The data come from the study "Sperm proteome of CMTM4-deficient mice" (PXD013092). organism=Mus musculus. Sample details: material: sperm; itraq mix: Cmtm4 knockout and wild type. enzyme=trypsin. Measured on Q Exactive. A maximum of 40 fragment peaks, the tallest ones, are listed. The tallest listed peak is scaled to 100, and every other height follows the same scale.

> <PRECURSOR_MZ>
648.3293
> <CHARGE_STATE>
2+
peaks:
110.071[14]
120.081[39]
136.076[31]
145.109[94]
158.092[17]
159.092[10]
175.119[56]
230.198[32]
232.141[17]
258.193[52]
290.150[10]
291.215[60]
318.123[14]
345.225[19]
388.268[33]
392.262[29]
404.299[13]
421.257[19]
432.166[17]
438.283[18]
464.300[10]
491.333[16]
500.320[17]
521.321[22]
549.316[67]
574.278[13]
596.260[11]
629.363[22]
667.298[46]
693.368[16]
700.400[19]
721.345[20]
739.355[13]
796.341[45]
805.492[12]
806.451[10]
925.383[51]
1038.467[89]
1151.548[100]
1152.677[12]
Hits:
1) [iTRAQ4plex]-LLEEAFNC[Carbamidomethyl]R, probability 0.99
Mods: an iTRAQ 4-plex tag on the N-terminus and carbamidomethylation on C8
Monoisotopic mass: 1294.6462 Da
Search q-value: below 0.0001
Source protein: Thimet oligopeptidase (Thop1, Q8C1A5)
Observed mass: 1294.644 Da
What each peak is:
| m/z | ion |
|---|---|
| 120.081 | immonium F |
| 145.109 | cleaved tag |
| 158.092 | y1-NH3 |
| 175.119 | y1 |
| 230.198 | a1 |
| 258.193 | b1 |
| 318.123 | y2-NH3 |
| 432.166 | y3-NH3 |
| 500.320 | b3 |
| 596.260 | y4 |
| 629.363 | b4 |
| 667.298 | y5 |
| 700.400 | b5 |
| 796.341 | y6 |
| 925.383 | y7 |
| 1038.467 | y8 |